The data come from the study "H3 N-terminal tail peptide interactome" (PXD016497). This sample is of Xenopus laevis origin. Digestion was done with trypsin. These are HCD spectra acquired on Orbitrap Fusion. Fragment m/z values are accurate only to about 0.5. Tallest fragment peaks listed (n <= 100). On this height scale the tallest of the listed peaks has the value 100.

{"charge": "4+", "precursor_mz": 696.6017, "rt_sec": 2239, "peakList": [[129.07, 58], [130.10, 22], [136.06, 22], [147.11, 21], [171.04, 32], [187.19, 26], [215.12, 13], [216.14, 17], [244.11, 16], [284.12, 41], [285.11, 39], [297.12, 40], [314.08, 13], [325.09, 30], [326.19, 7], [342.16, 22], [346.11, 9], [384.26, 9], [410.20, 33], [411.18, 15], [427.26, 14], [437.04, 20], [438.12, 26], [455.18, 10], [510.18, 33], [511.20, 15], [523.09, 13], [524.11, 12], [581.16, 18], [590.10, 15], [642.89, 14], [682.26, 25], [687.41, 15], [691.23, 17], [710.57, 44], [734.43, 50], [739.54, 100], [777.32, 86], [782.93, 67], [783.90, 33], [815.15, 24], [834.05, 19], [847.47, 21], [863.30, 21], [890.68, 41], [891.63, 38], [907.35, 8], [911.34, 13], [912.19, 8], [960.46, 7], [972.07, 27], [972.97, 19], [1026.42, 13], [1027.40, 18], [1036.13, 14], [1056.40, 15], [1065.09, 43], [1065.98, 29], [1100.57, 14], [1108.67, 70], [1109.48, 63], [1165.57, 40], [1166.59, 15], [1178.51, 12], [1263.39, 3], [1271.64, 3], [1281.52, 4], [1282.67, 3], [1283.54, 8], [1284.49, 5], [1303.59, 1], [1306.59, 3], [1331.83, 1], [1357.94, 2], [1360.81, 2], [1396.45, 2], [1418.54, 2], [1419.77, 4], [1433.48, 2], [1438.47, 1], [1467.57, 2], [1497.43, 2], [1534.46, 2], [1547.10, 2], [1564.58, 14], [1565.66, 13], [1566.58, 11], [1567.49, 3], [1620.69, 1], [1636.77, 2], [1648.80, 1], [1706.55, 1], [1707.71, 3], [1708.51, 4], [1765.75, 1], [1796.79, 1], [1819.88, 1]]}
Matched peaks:
y1-18	129.07
Imm-Y	136.06
y1	147.11
b2	171.04
y2	284.12
a4	314.08
b4-17	325.09
b4	342.16
b5-17	438.12
b5	455.18
y4	510.18
y4 M+1	511.20
y5	581.16
y6	682.26
y18(3+)	691.23
y19(3+)	710.57
y13(2+)	734.43
y20(3+)	739.54
y21(3+)	777.32
y14(2+)	782.93
b24(3+) or y23(3+)	834.05
y16(2+) or y25(3+)	890.68
y8	911.34
y8 M+1	912.19
y17(2+)	972.07
y9	1026.42
y18-18(2+)	1027.40
y19-17(2+) or y19-18(2+)	1056.40
y19(2+)	1065.09
y20(2+)	1108.67
y11	1283.54
y11 M+1	1284.49
y13	1467.57
y14	1564.58
y14 M+1	1565.66
Candidates:
1. LGNGLLSGEYSKPALEKDNDTAPEHK (confident)
Calculated mass: 2782.3774 Da | Precursor mass error: +0.1 ppm | Stretches of unproven order: L1-G2, N3-G4, Y10-K12, A14-L15, E16-K17, N19-D20, P23-E24